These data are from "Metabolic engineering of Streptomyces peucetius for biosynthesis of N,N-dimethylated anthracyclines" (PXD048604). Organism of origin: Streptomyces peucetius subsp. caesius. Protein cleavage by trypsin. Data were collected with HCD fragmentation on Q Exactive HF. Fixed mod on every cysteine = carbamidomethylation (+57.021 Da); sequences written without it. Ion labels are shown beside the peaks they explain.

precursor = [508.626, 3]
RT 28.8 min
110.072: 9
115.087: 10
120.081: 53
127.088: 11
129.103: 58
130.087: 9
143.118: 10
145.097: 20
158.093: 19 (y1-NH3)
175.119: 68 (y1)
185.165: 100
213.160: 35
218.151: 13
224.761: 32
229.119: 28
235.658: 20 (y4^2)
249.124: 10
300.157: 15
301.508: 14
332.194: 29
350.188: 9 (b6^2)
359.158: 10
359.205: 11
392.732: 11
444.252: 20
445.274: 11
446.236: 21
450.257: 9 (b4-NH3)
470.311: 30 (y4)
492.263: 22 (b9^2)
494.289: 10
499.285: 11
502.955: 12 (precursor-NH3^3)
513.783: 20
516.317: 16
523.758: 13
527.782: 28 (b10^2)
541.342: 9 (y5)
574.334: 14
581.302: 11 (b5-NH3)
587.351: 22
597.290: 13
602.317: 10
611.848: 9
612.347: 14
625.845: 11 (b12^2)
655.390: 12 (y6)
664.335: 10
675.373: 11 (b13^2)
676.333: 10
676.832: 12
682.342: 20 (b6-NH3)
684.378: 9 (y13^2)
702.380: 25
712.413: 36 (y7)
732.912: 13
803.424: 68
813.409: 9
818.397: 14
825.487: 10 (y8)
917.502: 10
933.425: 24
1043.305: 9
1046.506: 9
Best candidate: RRPGMTIGNAPVVR (confidence 0.99)
Calculated mass: 1522.8514 Da
Share of listed intensity explained: 28%
Backbone bonds with an ion: 8 of 13
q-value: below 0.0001
Neutral mass: 1522.856 Da
Likely co-fragmented peptide: VLTDAAINAK, charge 2, m/z 508.29; its peaks: b2 at 213.16; y2 at 218.15; y3 at 332.19; y4 at 445.27; y5 at 516.32; y6 at 587.35; y7 at 702.38; y8 at 803.42